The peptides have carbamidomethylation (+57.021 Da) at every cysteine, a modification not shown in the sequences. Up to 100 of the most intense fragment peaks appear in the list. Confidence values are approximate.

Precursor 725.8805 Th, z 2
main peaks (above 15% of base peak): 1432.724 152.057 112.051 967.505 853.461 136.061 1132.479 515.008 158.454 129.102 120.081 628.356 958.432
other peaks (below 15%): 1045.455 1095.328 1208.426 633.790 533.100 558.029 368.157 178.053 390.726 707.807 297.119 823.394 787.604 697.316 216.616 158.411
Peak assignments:
967.505	y8
853.461	y7
628.356	y5
368.157	b4-NH3
297.119	b3-NH3
823.394	b8
Putative peptide: QGQAVNPQPWLGR
Probability correct: 0.90
Calculated mass: 1449.7477 Da; Precursor mass error: -0.9 ppm; Explained intensity: 22%; Backbone bonds with an ion: 3 of 12; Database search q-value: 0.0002; Protein's organism: Escherichia coli; Order not shown by the fragments: Q1-V5, P7-Q8, P9-R13

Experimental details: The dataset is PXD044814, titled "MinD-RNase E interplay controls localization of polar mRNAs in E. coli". In terms of species, the sample is from Escherichia coli. Experimental condition: strain: chi1488 (minicell-producing); material: minicells (cell poles); extract: anti-GFP pull-down of MS2-GFP-bound RNA, on-bead tryptic digest. The peptides result from digestion with trypsin. Instrument used: Q Exactive Plus. The peak lists were processed by MaxQuant, which moves fragments of known charge to their 1+ m/z.